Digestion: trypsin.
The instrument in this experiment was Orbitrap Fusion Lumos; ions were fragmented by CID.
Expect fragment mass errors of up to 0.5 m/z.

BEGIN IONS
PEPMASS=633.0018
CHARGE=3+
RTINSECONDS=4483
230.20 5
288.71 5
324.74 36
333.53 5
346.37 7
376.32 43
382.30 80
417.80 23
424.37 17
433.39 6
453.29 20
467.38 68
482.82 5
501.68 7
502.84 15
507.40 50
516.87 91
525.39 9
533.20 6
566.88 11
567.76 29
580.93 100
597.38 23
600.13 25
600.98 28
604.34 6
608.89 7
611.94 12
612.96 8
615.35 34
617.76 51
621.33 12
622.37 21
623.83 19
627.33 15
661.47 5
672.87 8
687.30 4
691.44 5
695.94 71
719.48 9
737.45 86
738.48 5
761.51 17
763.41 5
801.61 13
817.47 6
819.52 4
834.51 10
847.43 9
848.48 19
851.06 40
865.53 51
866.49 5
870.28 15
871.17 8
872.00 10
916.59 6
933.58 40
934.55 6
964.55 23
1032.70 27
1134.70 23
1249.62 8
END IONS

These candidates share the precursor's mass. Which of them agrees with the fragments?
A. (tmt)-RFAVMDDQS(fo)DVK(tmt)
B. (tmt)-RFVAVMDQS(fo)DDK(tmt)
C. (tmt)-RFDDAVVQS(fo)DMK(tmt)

Option C.

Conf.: 90%
Matched peaks: 376.32 -> y1, 507.40 -> y2, 622.37 -> y3, 737.45 -> y4, 865.53 -> y5, 433.39 -> y5^2+, 964.55 -> y6, 482.82 -> y6^2+, 1134.70 -> y8, 567.76 -> y8^2+, 1249.62 -> y9, 324.74 -> b3^2+, 763.41 -> b4, 382.30 -> b4^2+, 834.51 -> b5, 417.80 -> b5^2+, 933.58 -> b6, 467.38 -> b6^2+, 1032.70 -> b7, 516.87 -> b7^2+, 580.93 -> b8^2+, 695.94 -> b10^2+, 761.51 -> b11^2+, 604.34 -> y3-H2O, 719.48 -> y4-H2O, 847.43 -> y5-H2O, 848.48 -> y5-NH3, 817.47 -> b5-NH3, 916.59 -> b6-NH3, 627.33 -> precursor-H2O^3+, 738.48 -> y4 isotope, 866.49 -> y5 isotope, 934.55 -> b6 isotope